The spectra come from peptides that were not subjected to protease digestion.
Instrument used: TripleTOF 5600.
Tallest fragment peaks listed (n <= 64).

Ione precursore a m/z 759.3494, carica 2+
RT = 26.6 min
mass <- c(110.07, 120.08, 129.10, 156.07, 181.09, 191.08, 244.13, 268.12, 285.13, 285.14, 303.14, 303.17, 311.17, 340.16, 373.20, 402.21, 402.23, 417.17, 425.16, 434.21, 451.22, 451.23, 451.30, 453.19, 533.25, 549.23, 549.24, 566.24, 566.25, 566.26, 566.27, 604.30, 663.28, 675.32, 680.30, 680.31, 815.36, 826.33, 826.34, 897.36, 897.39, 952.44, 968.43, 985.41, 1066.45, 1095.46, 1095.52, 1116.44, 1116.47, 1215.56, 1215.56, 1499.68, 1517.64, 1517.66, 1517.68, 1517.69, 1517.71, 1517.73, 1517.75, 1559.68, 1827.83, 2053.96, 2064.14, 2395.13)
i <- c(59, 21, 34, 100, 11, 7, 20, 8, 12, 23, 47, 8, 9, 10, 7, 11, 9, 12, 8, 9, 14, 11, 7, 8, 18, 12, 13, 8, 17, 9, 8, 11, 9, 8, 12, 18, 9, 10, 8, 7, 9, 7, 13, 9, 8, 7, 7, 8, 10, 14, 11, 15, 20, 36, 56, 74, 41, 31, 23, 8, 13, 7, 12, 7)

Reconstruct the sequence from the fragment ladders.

A neutral mass of 1516.684 Da follows from the precursor at m/z 759.3494 with charge 2+.

y ions: C-terminus first, starting mass water plus a proton (19.018):
y1 156.07: +137.05 = H
y2 303.14: +147.07 = F
y3 402.21: +99.07 = V
y4 533.25: +131.04 = M
y5 604.30: +71.05 = A
y6 675.32: +71.02 = A
y8 952.44: +277.12 = a gap that could be N + Y
Remainder from the last y ion to MH+: 565.25 = a stretch of undetermined residues

b ions in order from the N-terminus, measured from a proton (1.007):
b ion 566.26: +565.25 = a stretch of undetermined residues
b ion 680.30: +114.04 = N
b ion 1116.47: +436.17 = a stretch of undetermined residues
The last b ion falls 383.21 short of MH+ minus water, which corresponds to a stretch of undetermined residues

From b 680.30, y 675.32 and the neutral mass: 163.08 = Y

Combined: <565.25>NYAAMVFH. These steps give only the mass of each gap.

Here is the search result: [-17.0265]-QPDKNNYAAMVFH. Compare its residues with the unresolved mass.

565.25 Da is [-17.0265]-QPDKN, whose residues add up to 565.250.
The whole peptide comes to 1516.677 Da, against 1516.684 measured.

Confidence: 0.99
Peaks accounted for: {"imm(H)": 110.07, "imm(F)": 120.08, "y1": 156.07, "a2": 181.09, "b2-H2O": 191.08, "y2-H2O": 285.13, "y2": 303.14, "int(AAMV)": 373.20, "y3": 402.21, "b4-H2O": 434.21, "y4": 533.25, "b5-NH3": 549.23, "b5": 566.26, "y5": 604.30, "b6-NH3": 663.28, "y6": 675.32, "b6": 680.30, "b7-NH3": 826.33, "b8-NH3": 897.36, "y8": 952.44, "b9-NH3": 968.43, "b9": 985.41, "y9": 1066.45, "b10": 1116.47, "b11": 1215.56, "prec": 1517.68}